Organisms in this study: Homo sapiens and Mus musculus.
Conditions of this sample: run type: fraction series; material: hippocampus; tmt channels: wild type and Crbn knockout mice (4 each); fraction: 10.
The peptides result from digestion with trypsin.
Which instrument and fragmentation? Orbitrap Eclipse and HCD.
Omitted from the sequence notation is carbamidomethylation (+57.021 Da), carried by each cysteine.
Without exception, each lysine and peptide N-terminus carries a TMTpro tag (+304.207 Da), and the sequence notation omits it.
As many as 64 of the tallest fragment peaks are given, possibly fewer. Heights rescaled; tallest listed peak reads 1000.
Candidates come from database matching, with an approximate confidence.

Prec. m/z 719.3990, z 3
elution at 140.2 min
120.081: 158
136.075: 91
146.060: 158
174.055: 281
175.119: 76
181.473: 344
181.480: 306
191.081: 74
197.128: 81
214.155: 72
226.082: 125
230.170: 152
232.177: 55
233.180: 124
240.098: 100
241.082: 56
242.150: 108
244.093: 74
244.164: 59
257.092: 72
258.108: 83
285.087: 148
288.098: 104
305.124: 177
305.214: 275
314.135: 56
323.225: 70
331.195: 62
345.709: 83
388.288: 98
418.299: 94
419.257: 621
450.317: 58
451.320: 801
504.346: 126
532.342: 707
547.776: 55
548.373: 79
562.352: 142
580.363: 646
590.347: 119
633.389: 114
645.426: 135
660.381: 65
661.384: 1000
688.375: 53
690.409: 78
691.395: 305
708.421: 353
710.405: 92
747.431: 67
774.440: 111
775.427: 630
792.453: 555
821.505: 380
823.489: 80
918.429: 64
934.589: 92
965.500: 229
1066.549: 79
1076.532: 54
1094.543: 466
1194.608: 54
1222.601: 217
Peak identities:
  451.32 y1
  580.36 y2
  708.42 y3
  821.51 y4
  934.59 y5
  419.26 b1
  532.34 b2
  661.38 b3
  775.43 b4
  965.50 b5
  1094.54 b6
  1222.60 b7
  562.35 y2-H2O
  690.41 y3-H2O
  345.71 y3-H2O^2
  1076.53 b6-H2O
  504.35 a2
  633.39 a3
  747.43 a4
  1066.55 a6
  1194.61 a7
  214.16 internal QI-CO
  226.08 internal EN-H2O
  240.10 internal EQ-H2O
  242.15 internal QI
  244.09 internal EN
  258.11 internal EQ
  305.12 internal NW[Trp->Kynurenin]
  305.21 cleaved tag
Match: NLENW[Trp->Kynurenin]EQILQEK
How sure: fairly confident, 90%
Modified residues: oxidation to kynurenine on W5
Elemental formula: C83[13C]14H156N20[15N]4O30
Precursor error: -0.9 ppm
Neutral mass: 2155.175 Da
Residues the ladder does not order: none